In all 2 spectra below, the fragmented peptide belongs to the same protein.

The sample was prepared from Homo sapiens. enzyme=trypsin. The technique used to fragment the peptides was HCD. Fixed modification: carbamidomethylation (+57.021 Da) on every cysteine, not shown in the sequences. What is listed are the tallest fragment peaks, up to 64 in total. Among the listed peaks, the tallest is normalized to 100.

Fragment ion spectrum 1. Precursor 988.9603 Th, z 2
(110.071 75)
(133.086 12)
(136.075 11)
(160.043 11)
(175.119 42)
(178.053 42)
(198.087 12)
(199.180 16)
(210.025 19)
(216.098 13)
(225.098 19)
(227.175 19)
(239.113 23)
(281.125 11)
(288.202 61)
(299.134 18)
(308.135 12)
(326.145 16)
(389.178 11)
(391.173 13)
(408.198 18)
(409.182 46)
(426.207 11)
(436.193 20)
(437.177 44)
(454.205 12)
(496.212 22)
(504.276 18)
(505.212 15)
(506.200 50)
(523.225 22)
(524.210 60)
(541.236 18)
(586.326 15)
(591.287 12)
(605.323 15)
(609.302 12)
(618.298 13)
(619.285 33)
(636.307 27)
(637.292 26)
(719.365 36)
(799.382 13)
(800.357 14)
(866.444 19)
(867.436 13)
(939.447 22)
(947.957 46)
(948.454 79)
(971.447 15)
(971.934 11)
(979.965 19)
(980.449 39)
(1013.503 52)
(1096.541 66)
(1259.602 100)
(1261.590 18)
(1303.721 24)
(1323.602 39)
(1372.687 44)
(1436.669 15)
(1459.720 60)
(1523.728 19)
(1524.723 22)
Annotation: 175.12 is y1, 288.20 is y2, 504.28 is y4, 605.32 is y5, 719.37 is y6, 1013.50 is y8, 1323.60 is y10, 1523.73 is y12, 216.10 is b2, 454.21 is b4, 541.24 is b5, 1096.54 is y9-64, 1259.60 is y10-64, 1372.69 is y11-64, 1459.72 is y12-64, 198.09 is b2-18, 299.13 is b3-18, 436.19 is b4-18, 437.18 is b4-17, 523.23 is b5-18, 524.21 is b5-17, 636.31 is b6-18, 637.29 is b6-17, 800.36 is b7-17, 426.21 is a4, 979.97 is prec-18(2+), 980.45 is prec-17(2+), 225.10 is internal-HS, 239.11 is internal-TH, 308.14 is internal-STH-18, 326.15 is internal-STH, 110.07 is imm H, 136.08 is imm Y, 1524.72 is y12 M+1
Hits:
- QSTHSIYM[+15.9949]FFNTSELR (prob. 99%)

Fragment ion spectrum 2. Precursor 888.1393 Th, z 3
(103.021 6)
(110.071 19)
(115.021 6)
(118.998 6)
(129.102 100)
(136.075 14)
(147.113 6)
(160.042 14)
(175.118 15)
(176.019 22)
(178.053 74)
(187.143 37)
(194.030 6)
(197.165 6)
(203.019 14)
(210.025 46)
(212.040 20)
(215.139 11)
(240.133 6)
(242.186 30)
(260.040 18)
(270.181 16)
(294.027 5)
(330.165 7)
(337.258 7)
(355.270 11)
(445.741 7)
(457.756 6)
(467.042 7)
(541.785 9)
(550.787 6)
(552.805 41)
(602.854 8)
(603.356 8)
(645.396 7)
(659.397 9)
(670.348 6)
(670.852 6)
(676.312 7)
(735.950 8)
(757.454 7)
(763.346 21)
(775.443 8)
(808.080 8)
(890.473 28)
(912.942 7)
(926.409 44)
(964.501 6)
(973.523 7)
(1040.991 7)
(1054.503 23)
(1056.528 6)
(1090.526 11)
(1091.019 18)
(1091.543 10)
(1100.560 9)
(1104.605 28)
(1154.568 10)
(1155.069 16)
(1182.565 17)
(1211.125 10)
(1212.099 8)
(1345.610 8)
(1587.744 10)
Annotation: 175.12 is y1, 676.31 is y5, 763.35 is y6, 926.41 is y7, 1054.50 is y8, 1182.57 is y9, 1587.74 is y12, 1040.99 is y16(2+), 1090.53 is y17(2+), 1154.57 is y18(2+), 1211.13 is y19(2+), 242.19 is b2, 355.27 is b3, 602.85 is b10(2+), 659.40 is b11(2+), 337.26 is b3-18, 110.07 is imm H, 136.08 is imm Y, 603.36 is b10(2+) M+1, 1091.02 is y17(2+) M+1, 1155.07 is y18(2+) M+1
Hits:
- LKLKVEQHVELYQKYSNNSWR (prob. 99%)

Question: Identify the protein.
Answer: Transforming growth factor beta-1 proprotein (TGFB1, P01137).

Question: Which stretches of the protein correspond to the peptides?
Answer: QSTHSIYMFFNTSELR (126-141), LKLKVEQHVELYQKYSNNSWR (160-180).

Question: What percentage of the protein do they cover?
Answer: That is 37 of 390 residues, so 9%.